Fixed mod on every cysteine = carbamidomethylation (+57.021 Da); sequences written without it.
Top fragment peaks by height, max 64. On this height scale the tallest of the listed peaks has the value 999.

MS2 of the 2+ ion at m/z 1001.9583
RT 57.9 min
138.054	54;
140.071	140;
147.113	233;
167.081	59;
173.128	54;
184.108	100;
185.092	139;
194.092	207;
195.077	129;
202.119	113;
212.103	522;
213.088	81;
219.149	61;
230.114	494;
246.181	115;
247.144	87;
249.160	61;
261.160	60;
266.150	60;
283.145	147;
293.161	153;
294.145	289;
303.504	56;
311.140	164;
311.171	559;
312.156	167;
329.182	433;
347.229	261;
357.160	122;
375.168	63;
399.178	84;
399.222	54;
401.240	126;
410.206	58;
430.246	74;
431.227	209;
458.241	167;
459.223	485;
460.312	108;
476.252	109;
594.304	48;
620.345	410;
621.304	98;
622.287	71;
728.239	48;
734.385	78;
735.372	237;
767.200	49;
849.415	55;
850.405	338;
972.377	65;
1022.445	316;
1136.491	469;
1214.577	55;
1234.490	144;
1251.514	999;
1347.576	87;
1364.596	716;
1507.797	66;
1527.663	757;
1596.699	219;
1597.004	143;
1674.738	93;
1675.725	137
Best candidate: QTVFYLDNGDDDCLTVK
Reliability: 99%
Error: +1.5 ppm | Matched intensity: 76% | Bonds covered: 14 of 16 | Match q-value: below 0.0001 | From protein: type I protein arginine methyltransferase (PRMT1, Q4PLC2) | Residues: 298-314 | Species: Schistosoma mansoni | Neutral mass: 2001.902 Da | Order not shown by the fragments: Q1-T2, G9-D10
Peak identities: 147.113 y1 | 202.119 a2 | 212.103 b2-H2O | 213.088 b2-NH3 | 219.149 int(VF-CO) | 230.114 b2 | 246.181 y2 | 247.144 int(VF) | 283.145 int(FY-CO) | 311.140 int(FY) | 311.171 b3-H2O | 312.156 b3-NH3 | 329.182 b3 | 347.229 y3 | 357.160 int(CLT-H2O) | 375.168 int(CLT) | 410.206 int(VFY) | 458.241 b4-H2O | 459.223 b4-NH3 | 460.312 y4 | 476.252 b4 | 620.345 y5 | 621.304 b5-H2O | 622.287 b5-NH3 | 734.385 b6-H2O | 735.372 y6 | 849.415 b7-H2O | 850.405 y7 | 1022.445 y9 | 1136.491 y10 | 1234.490 y11-NH3 | 1251.514 y11 | 1347.576 y12-NH3 | 1364.596 y12 | 1527.663 y13 | 1674.738 y14

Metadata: Sample: Schistosoma mansoni. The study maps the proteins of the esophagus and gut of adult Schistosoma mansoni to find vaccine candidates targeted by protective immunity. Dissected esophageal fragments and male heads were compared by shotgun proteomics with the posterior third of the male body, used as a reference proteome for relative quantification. Recorded for this sample: material: esophageal fragment; time: adult, 45 days after mouse infection. The digestion used trypsin.